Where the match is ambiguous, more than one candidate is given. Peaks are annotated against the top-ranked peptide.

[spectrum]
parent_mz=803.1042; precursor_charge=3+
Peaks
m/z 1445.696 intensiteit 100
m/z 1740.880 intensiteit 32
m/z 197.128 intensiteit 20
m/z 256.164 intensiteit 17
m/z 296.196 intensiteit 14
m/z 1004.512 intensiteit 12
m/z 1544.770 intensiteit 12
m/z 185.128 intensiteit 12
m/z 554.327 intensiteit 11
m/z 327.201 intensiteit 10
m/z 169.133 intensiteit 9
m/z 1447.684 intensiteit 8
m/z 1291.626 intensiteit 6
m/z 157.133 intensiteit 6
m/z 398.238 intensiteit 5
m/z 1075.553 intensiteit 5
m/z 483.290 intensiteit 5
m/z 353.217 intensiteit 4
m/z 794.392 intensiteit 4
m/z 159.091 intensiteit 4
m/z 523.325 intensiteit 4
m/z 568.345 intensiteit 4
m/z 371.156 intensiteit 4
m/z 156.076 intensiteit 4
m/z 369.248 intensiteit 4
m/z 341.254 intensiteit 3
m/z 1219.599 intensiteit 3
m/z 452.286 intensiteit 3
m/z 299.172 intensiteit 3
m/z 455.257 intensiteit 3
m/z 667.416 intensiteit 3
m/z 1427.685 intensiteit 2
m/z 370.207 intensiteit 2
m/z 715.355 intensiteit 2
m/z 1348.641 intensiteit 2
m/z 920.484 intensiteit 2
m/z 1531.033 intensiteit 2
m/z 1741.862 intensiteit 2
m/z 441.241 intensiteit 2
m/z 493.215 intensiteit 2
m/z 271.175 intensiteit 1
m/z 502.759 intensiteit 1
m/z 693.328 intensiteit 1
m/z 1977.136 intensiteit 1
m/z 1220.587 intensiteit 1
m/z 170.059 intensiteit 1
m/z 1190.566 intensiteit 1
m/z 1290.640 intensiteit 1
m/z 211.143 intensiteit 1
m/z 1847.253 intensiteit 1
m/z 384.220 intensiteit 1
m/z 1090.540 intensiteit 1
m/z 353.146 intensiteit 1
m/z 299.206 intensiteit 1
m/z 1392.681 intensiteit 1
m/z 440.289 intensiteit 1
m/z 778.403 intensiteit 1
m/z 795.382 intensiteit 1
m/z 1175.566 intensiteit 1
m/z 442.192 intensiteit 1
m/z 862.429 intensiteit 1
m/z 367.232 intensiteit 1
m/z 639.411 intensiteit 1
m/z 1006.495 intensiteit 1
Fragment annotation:
mz,ion
156.076,y1
157.133,a2
169.133,internal VP-CO
185.128,b2
197.128,internal VP
211.143,internal PI
256.164,b3
296.196,internal VPV
299.172,internal AAGV
327.201,internal AIAA
341.254,a4
353.217,internal GVPV
369.248,b4
371.156,internal PGTD
440.289,b5
442.192,internal PGTDA
493.215,y4
502.759,y9++
568.345,b7
667.416,b8
693.328,y6
920.484,y18++
1004.512,y9
1075.553,y10
1190.566,y11
1291.626,y12
1348.641,y13
1427.685,y14-H2O
1445.696,y14
1544.770,y15
1740.880,y17
Sequence: AIAIAAGVPVVPGTDAPITSLHEAH
Probability correct: 99%
Competing matches: none close
Precursor error: +0.0 ppm
Explained intensity: 79%
Peptide ends: one end was not made by the enzyme

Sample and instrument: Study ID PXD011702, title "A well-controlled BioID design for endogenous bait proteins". Derived from Homo sapiens. Sample details: strain: HCT116; material: cells; treatment: doxorubicin and biotin; dose: doxorubicin 1 µM; biotin 50 µM; time: 24 h; medium: McCoy's 5A with dialyzed FBS; extract: streptavidin enrichment of biotinylated proteins. Digestion of the proteins employed trypsin. Instrument | Q Exactive. Fragment m/z values are singly charged equivalents where a charge could be assigned, and as recorded otherwise.